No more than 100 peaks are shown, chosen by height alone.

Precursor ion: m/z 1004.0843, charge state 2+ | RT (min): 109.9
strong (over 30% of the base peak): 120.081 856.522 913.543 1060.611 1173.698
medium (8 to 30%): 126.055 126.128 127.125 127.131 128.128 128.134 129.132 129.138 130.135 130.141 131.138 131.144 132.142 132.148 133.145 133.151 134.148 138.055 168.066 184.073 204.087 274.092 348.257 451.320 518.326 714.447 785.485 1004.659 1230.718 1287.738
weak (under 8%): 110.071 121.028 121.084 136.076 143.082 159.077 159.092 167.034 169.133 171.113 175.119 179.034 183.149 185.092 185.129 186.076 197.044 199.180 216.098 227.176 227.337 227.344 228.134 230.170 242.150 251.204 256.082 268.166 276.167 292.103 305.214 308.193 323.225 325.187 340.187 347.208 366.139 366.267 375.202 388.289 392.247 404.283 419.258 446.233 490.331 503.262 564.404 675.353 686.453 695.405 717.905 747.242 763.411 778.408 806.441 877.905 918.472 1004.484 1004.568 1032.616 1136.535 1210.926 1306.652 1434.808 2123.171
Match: (+304.21)-NVPVAAGFLGGFLLGLAS
Confidence in the match: 99%
Alternatives: none close
Mods: a TMTpro tag on the N-terminus; Elemental formula: C89[13C]7H152N20[15N]2O24; Calculated monoisotopic mass: 2006.1525 Da; Precursor mass error: +0.8 ppm; Backbone bonds with an ion: 11 of 17; Neutral mass: 2006.154 Da
Explained peaks: 120.081 F immonium | 121.084 F immonium 13C | 126.128 reporter ion | 127.125 reporter ion | 127.131 reporter ion | 128.128 reporter ion | 128.134 reporter ion | 129.132 reporter ion | 129.138 reporter ion | 130.135 reporter ion | 130.141 reporter ion | 131.138 reporter ion | 131.144 reporter ion | 132.142 reporter ion | 132.148 reporter ion | 133.145 reporter ion | 133.151 reporter ion | 134.148 reporter ion | 143.082 int(AA) | 159.077 y2-H2O | 171.113 int(VA) | 185.129 int(LA) | 199.180 int(LL-CO) | 227.176 int(LL) | 228.134 int(LGG) | 242.150 int(VAA) | 268.166 int(PVA) | 305.214 whole tag | 375.202 int(GFLG) | 419.258 b1 | 490.331 a2 | 518.326 b2 | 686.453 a4 | 714.447 b4 | 785.485 b5 | 856.522 b6 | 913.543 b7 | 1032.616 a8 | 1060.611 b8 | 1173.698 b9 | 1230.718 b10 | 1287.738 b11 | 1434.808 b12

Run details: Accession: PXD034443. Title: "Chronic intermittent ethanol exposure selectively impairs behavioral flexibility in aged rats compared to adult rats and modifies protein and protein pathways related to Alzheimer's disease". The material is from Rattus norvegicus. Digestion of the proteins employed trypsin. The instrument was Q Exactive HF.